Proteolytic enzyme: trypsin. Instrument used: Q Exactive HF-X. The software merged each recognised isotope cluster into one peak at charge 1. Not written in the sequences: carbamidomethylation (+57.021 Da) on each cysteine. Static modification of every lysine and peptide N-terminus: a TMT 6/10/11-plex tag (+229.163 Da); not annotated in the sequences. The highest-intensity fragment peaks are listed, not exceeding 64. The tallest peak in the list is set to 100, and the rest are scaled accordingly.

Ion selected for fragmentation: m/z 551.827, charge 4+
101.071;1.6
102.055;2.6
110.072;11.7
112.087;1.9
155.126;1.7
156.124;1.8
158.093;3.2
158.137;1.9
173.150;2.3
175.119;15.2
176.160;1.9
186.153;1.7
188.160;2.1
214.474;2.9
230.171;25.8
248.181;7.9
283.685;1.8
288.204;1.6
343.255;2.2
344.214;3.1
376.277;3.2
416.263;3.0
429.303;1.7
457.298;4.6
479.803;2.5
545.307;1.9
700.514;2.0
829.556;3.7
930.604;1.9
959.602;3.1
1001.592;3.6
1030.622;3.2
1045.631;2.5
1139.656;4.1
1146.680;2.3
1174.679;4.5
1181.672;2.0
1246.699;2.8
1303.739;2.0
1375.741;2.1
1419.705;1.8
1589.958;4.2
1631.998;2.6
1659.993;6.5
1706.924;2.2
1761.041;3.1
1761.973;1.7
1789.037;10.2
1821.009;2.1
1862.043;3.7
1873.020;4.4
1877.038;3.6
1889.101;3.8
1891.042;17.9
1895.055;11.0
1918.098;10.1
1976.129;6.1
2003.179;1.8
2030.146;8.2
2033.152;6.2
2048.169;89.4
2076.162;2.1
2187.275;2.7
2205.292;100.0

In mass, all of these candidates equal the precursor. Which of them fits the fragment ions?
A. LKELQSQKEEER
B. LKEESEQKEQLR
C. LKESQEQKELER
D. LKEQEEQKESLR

B

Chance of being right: 0.99
Peak assignments:
101.071 → imm(Q)
102.055 → imm(E)
112.087 → imm(R-NH3)
158.093 → y1-NH3
175.119 → y1
230.171 → tag ion
288.204 → y2
343.255 → b1
344.214 → y6³⁺
416.263 → y3
479.803 → b4²⁺
545.307 → y4
700.514 → b2
829.556 → b3
1030.622 → y6
1045.631 → b5
1146.680 → a6
1174.679 → b6
1246.699 → y8
1375.741 → y9
1631.998 → a8
1659.993 → b8
1761.041 → a9
1789.037 → b9
1862.043 → y11